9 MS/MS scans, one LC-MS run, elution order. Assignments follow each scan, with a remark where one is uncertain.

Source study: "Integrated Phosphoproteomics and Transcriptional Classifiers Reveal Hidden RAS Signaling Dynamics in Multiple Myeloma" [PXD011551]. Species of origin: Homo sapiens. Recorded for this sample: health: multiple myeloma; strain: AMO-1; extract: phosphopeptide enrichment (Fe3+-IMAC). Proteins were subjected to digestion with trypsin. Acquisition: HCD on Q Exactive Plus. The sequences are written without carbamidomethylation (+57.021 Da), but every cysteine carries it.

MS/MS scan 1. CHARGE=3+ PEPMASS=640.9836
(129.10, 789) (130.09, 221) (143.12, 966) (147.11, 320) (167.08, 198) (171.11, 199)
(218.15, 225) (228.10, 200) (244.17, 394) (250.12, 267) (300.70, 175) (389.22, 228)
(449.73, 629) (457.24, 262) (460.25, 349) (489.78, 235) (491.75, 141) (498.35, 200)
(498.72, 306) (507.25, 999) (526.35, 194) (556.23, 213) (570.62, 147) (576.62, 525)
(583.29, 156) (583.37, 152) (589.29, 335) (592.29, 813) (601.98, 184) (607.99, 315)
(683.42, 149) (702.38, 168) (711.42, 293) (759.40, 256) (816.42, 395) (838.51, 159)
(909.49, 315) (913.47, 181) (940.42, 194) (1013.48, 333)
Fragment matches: 129.10 y1-H2O; 130.09 y1-NH3; 147.11 y1; 218.15 y2; 389.22 y4; 457.24 y10(2+); 460.25 y5; 491.75 y11-H3PO4(2+); 498.35 a5; 526.35 b5; 583.37 b6; 589.29 y6; 607.99 parent-H3PO4(3+); 702.38 y7; 711.42 b7; 759.40 y8; 816.42 y9; 909.49 b9-H3PO4; 913.47 y10
Best candidate: KRAAVGQES[+79.9663]PGGLEAGNAK isolated at M+1
Chance of being right: 99%
Explained intensity: 42%
Species: Homo sapiens

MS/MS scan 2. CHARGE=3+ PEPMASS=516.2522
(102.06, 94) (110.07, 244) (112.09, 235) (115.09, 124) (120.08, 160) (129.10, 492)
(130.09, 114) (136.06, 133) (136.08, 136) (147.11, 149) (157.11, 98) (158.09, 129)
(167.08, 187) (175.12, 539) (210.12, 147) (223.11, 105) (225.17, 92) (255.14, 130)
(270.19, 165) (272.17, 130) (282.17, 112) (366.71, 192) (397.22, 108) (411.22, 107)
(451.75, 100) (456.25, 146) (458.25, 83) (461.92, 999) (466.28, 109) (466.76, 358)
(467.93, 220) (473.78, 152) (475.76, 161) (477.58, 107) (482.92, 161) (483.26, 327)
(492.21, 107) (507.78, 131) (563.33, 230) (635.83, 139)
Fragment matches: 102.06 immonium E; 112.09 immonium R-NH3; 157.11 y1-H2O; 158.09 y1-NH3; 175.12 y1; 255.14 y2-NH3; 272.17 y2; 282.17 y5(2+); 466.28 y4; 473.78 y9(2+); 483.26 parent-H3PO4(3+); 492.21 b8(2+); 563.33 y5
Best candidate: RM[+15.9949]S[+79.9663]EGRGLPPPPR isolated at M+1
Chance of being right: 75%
Next best: something else, 25%

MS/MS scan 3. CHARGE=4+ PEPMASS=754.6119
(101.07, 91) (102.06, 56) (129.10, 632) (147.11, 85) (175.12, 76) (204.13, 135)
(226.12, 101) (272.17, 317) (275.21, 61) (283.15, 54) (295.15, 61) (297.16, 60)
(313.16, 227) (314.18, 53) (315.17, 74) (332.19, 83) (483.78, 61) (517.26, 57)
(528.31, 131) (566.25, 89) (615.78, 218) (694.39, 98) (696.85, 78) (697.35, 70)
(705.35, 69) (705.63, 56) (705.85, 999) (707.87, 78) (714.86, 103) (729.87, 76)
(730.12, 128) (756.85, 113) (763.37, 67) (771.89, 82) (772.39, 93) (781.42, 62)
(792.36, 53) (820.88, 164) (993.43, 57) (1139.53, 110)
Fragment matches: 101.07 immonium Q; 129.10 y1-H2O; 147.11 y1; 204.13 y2; 297.16 internal PQA; 313.16 b3-H3PO4; 314.18 y3-H2O; 315.17 y3-NH3; 332.19 y3; 517.26 b10-H3PO4(2+); 528.31 y5; 566.25 b10(2+); 615.78 b11(2+); 694.39 y7-H3PO4; 707.87 b14-H3PO4(2+); 729.87 parent-H3PO4(4+); 730.12 parent-H3PO4(4+) M+1; 756.85 b14(2+); 771.89 b15-H3PO4(2+); 772.39 b15-H3PO4(2+) M+1; 781.42 y8-H3PO4; 792.36 y7; 820.88 b15(2+)
Best candidate: RSS[+79.9663]PSARPPDVPGQQPQAAKSPS[+79.9663]PVQGK isolated at M+1
Chance of being right: 65%
Next best: RS[+79.9663]SPSARPPDVPGQQPQAAKSPS[+79.9663]PVQGK isolated at M+1, 15%; something else, 20%
The site of the modification is ambiguous.

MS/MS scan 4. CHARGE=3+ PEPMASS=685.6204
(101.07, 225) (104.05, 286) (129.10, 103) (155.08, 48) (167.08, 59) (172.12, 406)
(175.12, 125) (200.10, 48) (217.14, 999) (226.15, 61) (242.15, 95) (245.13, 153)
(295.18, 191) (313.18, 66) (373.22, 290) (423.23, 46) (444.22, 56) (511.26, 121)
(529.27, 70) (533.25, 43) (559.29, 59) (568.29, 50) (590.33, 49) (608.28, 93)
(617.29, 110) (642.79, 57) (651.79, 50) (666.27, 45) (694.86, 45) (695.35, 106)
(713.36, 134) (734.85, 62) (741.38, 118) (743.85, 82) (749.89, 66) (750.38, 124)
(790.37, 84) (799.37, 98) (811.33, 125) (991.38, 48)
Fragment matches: 101.07 immonium Q; 104.05 immonium M; 175.12 y1; 200.10 internal QA; 217.14 a2; 226.15 internal PK; 242.15 internal LQ; 245.13 b2; 313.18 internal LQA; 444.22 b4; 529.27 y5-H3PO4; 617.29 y11-H3PO4(2+); 666.27 y11(2+); 713.36 y7-H3PO4; 811.33 y7
Best candidate: MLQAIS[+79.9663]PKQS[+79.9663]PSSS[+79.9663]PTR
Chance of being right: 70%
Next best: MLQAIS[+79.9663]PKQS[+79.9663]PSS[+79.9663]SPTR, 15%; something else, 15%
The site of the modification is ambiguous.
Species: Homo sapiens

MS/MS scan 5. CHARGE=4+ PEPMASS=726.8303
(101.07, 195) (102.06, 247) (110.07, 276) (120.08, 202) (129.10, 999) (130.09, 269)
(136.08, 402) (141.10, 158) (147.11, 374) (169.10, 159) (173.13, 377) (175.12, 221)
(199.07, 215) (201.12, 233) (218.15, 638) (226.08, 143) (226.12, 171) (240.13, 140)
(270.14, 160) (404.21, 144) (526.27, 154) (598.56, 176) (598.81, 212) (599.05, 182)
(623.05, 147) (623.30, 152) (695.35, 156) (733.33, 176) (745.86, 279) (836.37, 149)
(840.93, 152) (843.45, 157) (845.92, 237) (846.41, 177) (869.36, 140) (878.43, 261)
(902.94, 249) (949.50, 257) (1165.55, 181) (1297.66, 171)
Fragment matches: 101.07 a1; 110.07 immonium H; 129.10 y1-H2O; 130.09 y1-NH3; 147.11 y1; 201.12 y2-NH3; 218.15 y2; 226.08 b2-NH3; 404.21 y4; 695.35 y14(2+); 745.86 y15(2+); 845.92 y17(2+); 878.43 y9; 902.94 y18(2+); 1165.55 y12
Best candidate: QNSSDS[+79.9663]ISSLNSITSHSSIGSSKDADAK isolated at M+1
Chance of being right: 20%
Next best: QNSS[+79.9663]DSISSLNSITSHSSIGSSKDADAK isolated at M+1, 20%; QNSSDSIS[+79.9663]SLNSITSHSSIGSSKDADAK isolated at M+1, 20%; QNS[+79.9663]SDSISSLNSITSHSSIGSSKDADAK isolated at M+1, 15%; something else, 25%
The site of the modification is ambiguous.

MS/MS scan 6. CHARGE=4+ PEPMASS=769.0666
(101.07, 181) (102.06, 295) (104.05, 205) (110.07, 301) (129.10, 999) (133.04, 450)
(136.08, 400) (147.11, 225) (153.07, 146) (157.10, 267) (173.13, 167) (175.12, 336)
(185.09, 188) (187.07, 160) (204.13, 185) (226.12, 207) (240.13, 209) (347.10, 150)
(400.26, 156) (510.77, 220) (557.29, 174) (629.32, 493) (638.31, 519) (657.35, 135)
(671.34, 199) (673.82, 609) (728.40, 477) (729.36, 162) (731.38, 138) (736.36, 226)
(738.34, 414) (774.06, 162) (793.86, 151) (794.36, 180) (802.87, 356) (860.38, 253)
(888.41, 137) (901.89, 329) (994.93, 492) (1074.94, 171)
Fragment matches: 101.07 immonium Q; 102.06 immonium E; 133.04 immonium C(cam); 175.12 y1; 185.09 b3-NH3(2+); 240.13 b2-NH3; 347.10 internal CGE; 510.77 y9(2+); 629.32 b6; 638.31 y12-H3PO4(2+); 673.82 y13-H3PO4(2+); 728.40 b7; 738.34 y14-H3PO4(2+); 802.87 y15-H3PO4(2+); 860.38 y16-H3PO4(2+); 888.41 b8
Best candidate: KQETAAVCGET[+79.9663]DEEAGES[+79.9663]GGEGIFRER isolated at M+1
Chance of being right: 90%
Explained intensity: 47%
Species: Homo sapiens

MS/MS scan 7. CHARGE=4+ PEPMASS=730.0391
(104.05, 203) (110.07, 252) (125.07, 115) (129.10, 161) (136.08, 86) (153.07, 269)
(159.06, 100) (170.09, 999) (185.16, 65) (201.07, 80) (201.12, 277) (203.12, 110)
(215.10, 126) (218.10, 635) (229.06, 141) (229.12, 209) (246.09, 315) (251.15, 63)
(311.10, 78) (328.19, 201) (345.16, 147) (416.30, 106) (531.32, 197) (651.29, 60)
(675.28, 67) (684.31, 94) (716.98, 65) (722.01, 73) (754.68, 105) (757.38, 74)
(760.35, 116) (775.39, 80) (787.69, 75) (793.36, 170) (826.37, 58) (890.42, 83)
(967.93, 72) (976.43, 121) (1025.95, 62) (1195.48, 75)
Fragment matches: 104.05 immonium M; 110.07 immonium H; 129.10 y1-H2O; 218.10 a2; 229.06 b2-NH3; 246.09 b2; 328.19 internal VDL; 345.16 b3; 416.30 y3; 531.32 y4; 757.38 y6-H2O; 775.39 y6; 890.42 y7
Best candidate: NMVDLVNTHHLHS[+79.9663]S[+79.9663]S[+79.9663]DDEDDRLK
Chance of being right: 30%
Next best: NMVDLVNT[+79.9663]HHLHS[+79.9663]S[+79.9663]SDDEDDRLK, 20%; NMVDLVNT[+79.9663]HHLHS[+79.9663]SS[+79.9663]DDEDDRLK, 20%; NMVDLVNT[+79.9663]HHLHSS[+79.9663]S[+79.9663]DDEDDRLK, 15%; something else, 15%
The site of the modification is ambiguous.
Species: Homo sapiens

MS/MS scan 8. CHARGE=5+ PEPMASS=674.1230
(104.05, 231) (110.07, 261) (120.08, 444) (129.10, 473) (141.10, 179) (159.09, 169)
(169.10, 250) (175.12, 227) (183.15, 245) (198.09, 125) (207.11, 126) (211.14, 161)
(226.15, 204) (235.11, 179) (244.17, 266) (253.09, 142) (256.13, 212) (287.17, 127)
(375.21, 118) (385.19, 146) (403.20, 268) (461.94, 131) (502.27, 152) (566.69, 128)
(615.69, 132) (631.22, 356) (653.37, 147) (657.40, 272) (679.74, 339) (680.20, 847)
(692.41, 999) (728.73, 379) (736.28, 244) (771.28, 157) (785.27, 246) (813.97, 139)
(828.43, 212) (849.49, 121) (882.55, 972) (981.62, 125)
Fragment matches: 110.07 immonium H; 120.08 immonium F; 141.10 internal PA-CO; 169.10 internal PA; 175.12 y1; 183.15 internal PL-CO; 207.11 internal SF-CO; 211.14 internal PL; 226.15 internal PK; 235.11 internal SF; 253.09 b2; 256.13 internal PAS; 403.20 internal PASF; 461.94 y13(3+); 502.27 internal PASFV; 566.69 b11-H3PO4(2+); 615.69 b11(2+); 631.22 b12-H3PO4(2+); 657.40 y6; 679.74 b13-H3PO4(2+); 680.20 b12(2+); 692.41 y13(2+); 728.73 b13(2+); 736.28 b14-H3PO4(2+); 785.27 b14(2+); 813.97 y16(2+); 849.49 y17(2+); 882.55 y8; 981.62 y9
Best candidate: HDS[+79.9663]SGSGHS[+79.9663]AFEPLVASGVPASFVPKPGSLKR isolated at M+1
Chance of being right: 20%
Next best: HDSSGS[+79.9663]GHS[+79.9663]AFEPLVASGVPASFVPKPGSLKR isolated at M+1, 15%; HDSS[+79.9663]GSGHS[+79.9663]AFEPLVASGVPASFVPKPGSLKR isolated at M+1, 15%; HDS[+79.9663]SGS[+79.9663]GHSAFEPLVASGVPASFVPKPGSLKR isolated at M+1, 15%; something else, 35%
The site of the modification is ambiguous.

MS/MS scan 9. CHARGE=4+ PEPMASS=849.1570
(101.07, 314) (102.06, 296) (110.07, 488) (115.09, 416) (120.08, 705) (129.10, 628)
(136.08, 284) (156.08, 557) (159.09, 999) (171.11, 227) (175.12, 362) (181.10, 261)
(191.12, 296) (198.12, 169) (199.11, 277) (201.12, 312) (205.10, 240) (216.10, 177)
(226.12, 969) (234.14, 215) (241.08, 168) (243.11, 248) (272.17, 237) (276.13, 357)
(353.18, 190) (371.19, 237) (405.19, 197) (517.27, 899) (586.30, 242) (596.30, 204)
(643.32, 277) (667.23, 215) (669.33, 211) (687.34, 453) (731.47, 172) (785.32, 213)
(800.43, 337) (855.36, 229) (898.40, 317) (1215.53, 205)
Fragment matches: 101.07 immonium Q; 120.08 immonium F; 175.12 y1; 205.10 b2; 216.10 internal GGT; 243.11 internal AGGG; 276.13 b3; 371.19 internal PTAT; 517.27 y5; 586.30 y6-H3PO4; 596.30 internal PQPTAT; 687.34 y7-H3PO4; 785.32 y7; 800.43 y8-H3PO4; 898.40 y8; 1215.53 b16-H2O
Best candidate: FGAMGGGGPSAAGGGTPQPTATPTLNQLLTS[+79.9663]PSSAR isolated at M+1
Chance of being right: 55%
Next best: something else, 45%